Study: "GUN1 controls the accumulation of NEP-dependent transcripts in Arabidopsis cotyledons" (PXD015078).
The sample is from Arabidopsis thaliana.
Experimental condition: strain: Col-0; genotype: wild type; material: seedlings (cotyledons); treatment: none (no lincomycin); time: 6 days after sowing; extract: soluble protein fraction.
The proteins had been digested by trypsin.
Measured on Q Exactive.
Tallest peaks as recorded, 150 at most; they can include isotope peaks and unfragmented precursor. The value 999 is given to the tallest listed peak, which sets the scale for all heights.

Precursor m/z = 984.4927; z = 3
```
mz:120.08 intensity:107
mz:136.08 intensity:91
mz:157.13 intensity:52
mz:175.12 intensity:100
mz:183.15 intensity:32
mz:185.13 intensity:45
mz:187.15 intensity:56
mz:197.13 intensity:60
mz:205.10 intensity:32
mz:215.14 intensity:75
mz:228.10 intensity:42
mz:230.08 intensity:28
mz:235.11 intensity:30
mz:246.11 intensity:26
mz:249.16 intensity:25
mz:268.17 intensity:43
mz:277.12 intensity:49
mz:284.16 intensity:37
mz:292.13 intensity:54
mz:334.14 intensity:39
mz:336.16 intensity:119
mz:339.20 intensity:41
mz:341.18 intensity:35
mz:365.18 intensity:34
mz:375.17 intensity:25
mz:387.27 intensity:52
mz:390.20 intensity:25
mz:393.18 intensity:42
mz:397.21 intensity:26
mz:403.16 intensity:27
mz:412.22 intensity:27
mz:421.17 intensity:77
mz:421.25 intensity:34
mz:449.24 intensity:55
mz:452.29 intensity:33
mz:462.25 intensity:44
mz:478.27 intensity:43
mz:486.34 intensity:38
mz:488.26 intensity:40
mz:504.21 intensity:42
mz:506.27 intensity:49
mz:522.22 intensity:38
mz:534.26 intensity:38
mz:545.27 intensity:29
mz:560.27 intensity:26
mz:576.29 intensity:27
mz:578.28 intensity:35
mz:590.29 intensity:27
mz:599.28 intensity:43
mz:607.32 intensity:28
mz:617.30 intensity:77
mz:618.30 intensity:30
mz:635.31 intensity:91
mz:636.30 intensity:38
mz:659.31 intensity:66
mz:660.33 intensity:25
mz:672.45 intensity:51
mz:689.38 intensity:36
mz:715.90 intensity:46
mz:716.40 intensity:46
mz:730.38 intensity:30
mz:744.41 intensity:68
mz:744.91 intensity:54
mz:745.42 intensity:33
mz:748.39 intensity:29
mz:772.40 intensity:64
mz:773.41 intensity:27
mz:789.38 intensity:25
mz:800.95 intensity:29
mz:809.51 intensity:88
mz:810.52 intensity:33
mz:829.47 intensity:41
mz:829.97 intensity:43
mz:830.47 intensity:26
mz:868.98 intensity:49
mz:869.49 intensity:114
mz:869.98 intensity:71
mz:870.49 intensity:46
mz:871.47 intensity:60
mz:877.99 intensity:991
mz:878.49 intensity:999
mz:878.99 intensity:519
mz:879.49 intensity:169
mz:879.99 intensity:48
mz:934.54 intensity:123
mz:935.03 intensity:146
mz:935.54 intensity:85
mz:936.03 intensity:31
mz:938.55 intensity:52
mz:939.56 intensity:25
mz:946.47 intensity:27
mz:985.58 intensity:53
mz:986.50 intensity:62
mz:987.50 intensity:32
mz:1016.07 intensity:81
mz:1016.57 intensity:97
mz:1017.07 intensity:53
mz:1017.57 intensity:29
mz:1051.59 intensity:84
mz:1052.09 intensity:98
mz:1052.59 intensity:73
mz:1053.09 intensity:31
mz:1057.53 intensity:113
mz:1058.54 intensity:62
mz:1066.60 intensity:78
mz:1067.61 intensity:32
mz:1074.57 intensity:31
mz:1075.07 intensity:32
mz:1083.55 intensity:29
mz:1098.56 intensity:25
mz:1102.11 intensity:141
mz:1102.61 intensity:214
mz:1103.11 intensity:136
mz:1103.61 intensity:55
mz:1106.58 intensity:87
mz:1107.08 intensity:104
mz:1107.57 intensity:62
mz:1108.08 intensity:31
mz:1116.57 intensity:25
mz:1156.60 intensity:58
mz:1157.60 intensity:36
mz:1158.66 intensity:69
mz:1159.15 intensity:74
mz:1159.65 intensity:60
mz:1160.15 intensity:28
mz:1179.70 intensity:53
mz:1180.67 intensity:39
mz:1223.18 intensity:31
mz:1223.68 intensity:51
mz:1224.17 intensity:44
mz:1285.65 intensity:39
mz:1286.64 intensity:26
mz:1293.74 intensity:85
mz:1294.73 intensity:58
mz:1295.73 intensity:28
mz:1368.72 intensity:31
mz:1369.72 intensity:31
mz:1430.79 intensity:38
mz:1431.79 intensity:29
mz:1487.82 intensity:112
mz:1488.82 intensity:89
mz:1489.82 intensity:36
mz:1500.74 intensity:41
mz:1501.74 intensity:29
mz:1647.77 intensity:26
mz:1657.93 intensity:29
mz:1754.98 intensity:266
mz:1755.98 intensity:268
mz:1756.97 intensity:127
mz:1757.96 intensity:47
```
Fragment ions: {"545.27": "y(5)", "659.31": "y(6) +N", "772.40": "y(7) +I", "871.47": "y(8) +V", "986.50": "y(9) +D", "1057.53": "y(10) +A", "1156.60": "y(11) +V", "1285.65": "y(12) +E", "1500.74": "y(14) +SQ", "1647.77": "y(15) +M[Oxidation]", "1106.58": "y(21)(2+)", "185.13": "b(2) +AL", "1074.57": "y(21)-CH4SO(2+)", "341.18": "b(4)-H2O", "412.22": "b(5)-H2O", "157.13": "a(2)", "136.08": "Y immonium", "987.50": "y(9) M+1", "1058.54": "y(10) M+1", "1075.07": "y(21)-CH4SO(2+) M+1", "1107.08": "y(21)(2+) M+1", "1107.57": "y(21)(2+) M+2", "1108.08": "y(21)(2+) M+3", "1157.60": "y(11) M+1", "1286.64": "y(12) M+1", "1501.74": "y(14) M+1"}
Peptide: ALSSAYM[Oxidation]PIGAILM[Oxidation]SQEVADVINSHSSK (90%)
Modified residues: oxidation on M7 and oxidation on M14
Precursor mass error: +5.0 ppm
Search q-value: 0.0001
Measured neutral mass: 2950.456 Da